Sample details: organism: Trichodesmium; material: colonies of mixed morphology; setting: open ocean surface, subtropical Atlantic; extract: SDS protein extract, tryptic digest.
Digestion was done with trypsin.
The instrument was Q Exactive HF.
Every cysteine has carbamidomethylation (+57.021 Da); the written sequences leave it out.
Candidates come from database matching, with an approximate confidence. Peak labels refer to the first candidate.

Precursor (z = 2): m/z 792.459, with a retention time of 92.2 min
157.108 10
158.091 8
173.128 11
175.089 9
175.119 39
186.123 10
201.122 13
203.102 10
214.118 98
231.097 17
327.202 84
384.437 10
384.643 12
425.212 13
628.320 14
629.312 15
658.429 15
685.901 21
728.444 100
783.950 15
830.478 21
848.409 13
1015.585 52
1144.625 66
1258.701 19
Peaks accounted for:
  175.119 y1 +R
  658.429 y5
  830.478 y7 +GD
  1015.585 y9 +GK
  1144.625 y10 +E
  685.901 y12++ +LI
  214.118 b2 +VN
  327.202 b3 +L
  157.108 y1-H2O
  158.091 y1-NH3
  186.123 a2
  783.950 precursor-NH3++
Best match: VNLIEGKGDKLIER
Certainty: 99%
Mods: none | Chemical formula: C69H122N20O22 | Calculated monoisotopic mass: 1582.9043 Da | Share of listed intensity explained: 63% | Backbone bonds with an ion: 7 of 13